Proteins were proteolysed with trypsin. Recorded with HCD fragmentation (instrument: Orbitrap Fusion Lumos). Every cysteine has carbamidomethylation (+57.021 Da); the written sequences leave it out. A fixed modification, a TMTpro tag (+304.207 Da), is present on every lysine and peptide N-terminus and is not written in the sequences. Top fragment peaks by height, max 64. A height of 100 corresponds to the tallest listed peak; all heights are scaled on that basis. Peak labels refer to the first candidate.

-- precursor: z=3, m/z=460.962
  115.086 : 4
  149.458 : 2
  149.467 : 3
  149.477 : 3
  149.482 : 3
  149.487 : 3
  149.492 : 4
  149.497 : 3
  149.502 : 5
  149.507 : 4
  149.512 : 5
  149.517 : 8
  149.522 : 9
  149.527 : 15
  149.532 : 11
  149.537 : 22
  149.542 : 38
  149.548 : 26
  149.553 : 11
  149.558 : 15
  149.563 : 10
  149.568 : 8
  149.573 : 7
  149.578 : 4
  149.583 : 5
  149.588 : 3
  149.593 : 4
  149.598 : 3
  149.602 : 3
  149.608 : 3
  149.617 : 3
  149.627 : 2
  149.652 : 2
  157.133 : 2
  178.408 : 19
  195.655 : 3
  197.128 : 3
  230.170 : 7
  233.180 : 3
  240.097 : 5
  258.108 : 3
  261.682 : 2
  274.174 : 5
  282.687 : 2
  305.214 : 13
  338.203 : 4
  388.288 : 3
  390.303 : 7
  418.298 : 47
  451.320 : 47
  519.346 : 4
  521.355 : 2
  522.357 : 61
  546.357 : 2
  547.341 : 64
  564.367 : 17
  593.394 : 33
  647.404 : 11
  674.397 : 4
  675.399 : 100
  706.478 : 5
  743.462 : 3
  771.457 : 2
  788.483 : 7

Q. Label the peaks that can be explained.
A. 451.320 y1 +K; 522.357 y2 +A; 261.682 y2++; 593.394 y3 +A; 706.478 y4 +L; 418.298 b1 +L; 547.341 b2 +E; 675.399 b3 +Q; 788.483 b4 +L; 771.457 b4-NH3; 390.303 a1; 519.346 a2; 647.404 a3; 240.097 int. EQ-H2O; 258.108 int. EQ; 305.214 cleaved tag

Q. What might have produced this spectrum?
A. LEQLAAK
Reliability: almost certain
Other candidates: none in contention

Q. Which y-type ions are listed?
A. y1, y2, y3 and y4.

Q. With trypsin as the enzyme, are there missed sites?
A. Missed sites: 0.